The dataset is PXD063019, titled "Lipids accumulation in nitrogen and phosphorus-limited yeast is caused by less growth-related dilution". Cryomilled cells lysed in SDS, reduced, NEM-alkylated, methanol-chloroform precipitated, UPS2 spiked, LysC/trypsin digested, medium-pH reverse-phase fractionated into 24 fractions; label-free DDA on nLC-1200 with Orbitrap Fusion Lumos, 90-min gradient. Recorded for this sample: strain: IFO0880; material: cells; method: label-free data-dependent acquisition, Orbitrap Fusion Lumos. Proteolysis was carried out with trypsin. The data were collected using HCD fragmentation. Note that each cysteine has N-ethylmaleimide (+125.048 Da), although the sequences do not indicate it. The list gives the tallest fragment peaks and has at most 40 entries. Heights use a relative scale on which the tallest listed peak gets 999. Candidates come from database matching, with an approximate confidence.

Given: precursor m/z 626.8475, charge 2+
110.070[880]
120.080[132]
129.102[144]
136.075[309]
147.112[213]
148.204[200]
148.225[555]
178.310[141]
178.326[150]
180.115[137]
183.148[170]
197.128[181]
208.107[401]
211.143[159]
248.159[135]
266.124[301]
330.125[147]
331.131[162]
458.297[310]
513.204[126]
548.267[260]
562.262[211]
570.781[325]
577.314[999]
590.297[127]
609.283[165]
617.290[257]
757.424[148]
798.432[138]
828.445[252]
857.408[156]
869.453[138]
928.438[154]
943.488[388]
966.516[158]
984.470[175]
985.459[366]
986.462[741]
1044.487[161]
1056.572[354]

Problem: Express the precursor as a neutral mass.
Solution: Applying (m/z − 1.00728) × 2 yields 1251.680 Da.

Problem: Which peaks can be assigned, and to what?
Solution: 147.112 y1 +K, 248.159 y2 +T, 458.297 y4 +PL, 757.424 y7 +NGQ, 828.445 y8 +A, 943.488 y9 +D, 1056.572 y10 +L, 577.314 y11++ +P, 197.128 b2 +VP, 129.102 y1-H2O

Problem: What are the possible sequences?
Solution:
  VPLDANGQPLTK [99%]

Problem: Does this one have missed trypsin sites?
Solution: Count: 0.

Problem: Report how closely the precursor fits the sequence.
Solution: The calculated m/z equals 626.8484; accordingly, the error equals -1.5 ppm.

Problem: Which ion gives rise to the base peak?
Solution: Identity of m/z 577.314: y11++ - the last 11 residues (PLDANGQPLTK), charge 2+.